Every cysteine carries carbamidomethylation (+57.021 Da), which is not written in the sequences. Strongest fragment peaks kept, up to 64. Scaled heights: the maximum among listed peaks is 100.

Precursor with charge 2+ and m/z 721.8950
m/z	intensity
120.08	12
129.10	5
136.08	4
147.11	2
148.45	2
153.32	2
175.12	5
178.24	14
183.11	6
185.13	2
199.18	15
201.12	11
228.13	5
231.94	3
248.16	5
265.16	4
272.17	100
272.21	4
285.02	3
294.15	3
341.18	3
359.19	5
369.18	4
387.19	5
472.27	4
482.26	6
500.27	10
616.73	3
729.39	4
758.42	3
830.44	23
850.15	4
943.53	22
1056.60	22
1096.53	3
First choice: TGN[Deamidated]LLLTSGVVDPR
Match confidence: highly likely
Modifications: deamidation on N3
Theoretical neutral mass: 1441.7777 Da
Mass error: -1.5 ppm
Explained intensity: 63%
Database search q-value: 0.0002
Protein: Protein 4.1 homolog isoform X1 (LOC113494423, A0A7E5VJS5)
Peak identities:
  175.12 y1
  272.17 y2
  359.19 a4
  369.18 b4-H2O
  387.19 b4
  482.26 b5-H2O
  500.27 b5
  729.39 y7
  830.44 y8
  943.53 y9
  1056.60 b11

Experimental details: The study's record names Spodoptera frugiperda and Trichoplusia ni. Sample details: strain: High Five; material: cells; extract: tryptic peptides, high pH reversed-phase prefractionated; method: MaxQuant Andromeda peak list, HCD FTMS. Digestion protease: trypsin. Where isotope peaks gave a fragment's charge, it was converted to its singly charged m/z.